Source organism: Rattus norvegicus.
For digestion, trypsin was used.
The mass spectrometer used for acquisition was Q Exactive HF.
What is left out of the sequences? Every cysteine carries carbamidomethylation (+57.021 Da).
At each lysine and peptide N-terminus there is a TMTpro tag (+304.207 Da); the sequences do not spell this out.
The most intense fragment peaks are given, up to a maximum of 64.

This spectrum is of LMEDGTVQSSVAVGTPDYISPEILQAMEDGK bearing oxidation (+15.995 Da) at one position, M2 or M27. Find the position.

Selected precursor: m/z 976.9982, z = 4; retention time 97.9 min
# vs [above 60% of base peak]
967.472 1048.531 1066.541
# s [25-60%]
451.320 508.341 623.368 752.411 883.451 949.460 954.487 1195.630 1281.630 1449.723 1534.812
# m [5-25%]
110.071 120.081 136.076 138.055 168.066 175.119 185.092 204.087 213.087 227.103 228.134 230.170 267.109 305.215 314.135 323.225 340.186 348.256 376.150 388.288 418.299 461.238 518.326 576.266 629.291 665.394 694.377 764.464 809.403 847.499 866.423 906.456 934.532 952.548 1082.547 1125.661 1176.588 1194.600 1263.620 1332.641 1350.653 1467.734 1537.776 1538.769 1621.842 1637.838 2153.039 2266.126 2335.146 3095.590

What is seen for y5 at 883.451, b6 at 967.472 and b7 at 1066.541 fits M2 and does not fit M27. LM(ox)EDGTVQSSVAVGTPDYISPEILQAMEDGK, modified at M2.

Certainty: secure
Assignments: 136.08 Imm-Y, 185.09 int SP, 213.09 int PD, 227.10 int PE, 228.13 int VQ, 305.22 intact tag, 314.14 int TPD, 340.19 int PEI, 376.15 int PDY, 418.30 b1, 451.32 y1, 461.24 int YISP, 508.34 y2, 576.27 int PDYIS, 623.37 y3, 694.38 b3, 752.41 y4, 809.40 b4, 866.42 b5, 883.45 y5, 949.46 b6-H2O, 954.49 y6, 967.47 b6, 1048.53 b7-H2O, 1066.54 b7, 1082.55 y7, 1176.59 b8-H2O, 1194.60 b8, 1195.63 y8, 1263.62 b9-H2O, 1281.63 b9, 1350.65 b10-H2O, 1449.72 b11-H2O, 1467.73 b11, 1534.81 y11, 1538.77 b12, 1621.84 y12, 1637.84 b13, 2153.04 b18-H2O, 2266.13 b19-H2O